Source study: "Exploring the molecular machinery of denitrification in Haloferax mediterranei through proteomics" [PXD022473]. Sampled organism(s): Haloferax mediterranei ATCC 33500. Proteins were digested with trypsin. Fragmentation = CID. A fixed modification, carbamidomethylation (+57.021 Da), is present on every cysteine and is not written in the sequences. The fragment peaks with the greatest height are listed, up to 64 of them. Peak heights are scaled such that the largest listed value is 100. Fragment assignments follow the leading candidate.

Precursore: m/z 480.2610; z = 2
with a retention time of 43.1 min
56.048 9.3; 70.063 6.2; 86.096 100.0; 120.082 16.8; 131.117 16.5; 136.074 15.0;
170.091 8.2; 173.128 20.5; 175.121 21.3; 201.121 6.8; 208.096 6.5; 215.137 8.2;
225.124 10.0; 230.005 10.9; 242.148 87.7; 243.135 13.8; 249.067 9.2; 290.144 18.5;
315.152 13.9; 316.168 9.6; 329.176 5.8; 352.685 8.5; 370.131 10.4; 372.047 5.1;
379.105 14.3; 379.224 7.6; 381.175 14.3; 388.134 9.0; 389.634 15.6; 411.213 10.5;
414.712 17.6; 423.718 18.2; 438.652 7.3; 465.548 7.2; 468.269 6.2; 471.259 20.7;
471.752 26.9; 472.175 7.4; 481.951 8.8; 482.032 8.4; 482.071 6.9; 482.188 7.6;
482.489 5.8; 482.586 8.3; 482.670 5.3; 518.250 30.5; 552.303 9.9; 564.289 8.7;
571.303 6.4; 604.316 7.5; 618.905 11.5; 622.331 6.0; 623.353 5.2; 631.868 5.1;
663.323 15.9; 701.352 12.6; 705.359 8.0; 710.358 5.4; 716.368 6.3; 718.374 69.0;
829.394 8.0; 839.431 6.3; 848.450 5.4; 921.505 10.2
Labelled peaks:
* 175.121 = y1
* 290.144 = y2
* 518.250 = y4
* 316.168 = y5 2+
* 718.374 = y6
* 423.718 = y7 2+
* 242.148 = b2
* 329.176 = b3
* 701.352 = y6-NH3
* 829.394 = y7-NH3
* 414.712 = y7-H2O 2+
* 225.124 = b2-NH3
* 471.259 = precursor-H2O 2+
* 471.752 = precursor-NH3 2+
* 173.128 = SI-CO internal
* 201.121 = SI internal
* 86.096 = immonium L/I
Leading candidate: LQSILDDR
Conf.: high, 99%
Mods: none; Formula: C40H70N12O15; Calculated mass: 958.5084 Da; Precursor error: -1.0 ppm; Explained intensity: 53%; Source protein: Dihydroxyacetone kinase (dhaK, I3R503); Precursor neutral mass: 958.507 Da; Residues whose order the peaks leave open: L5-D6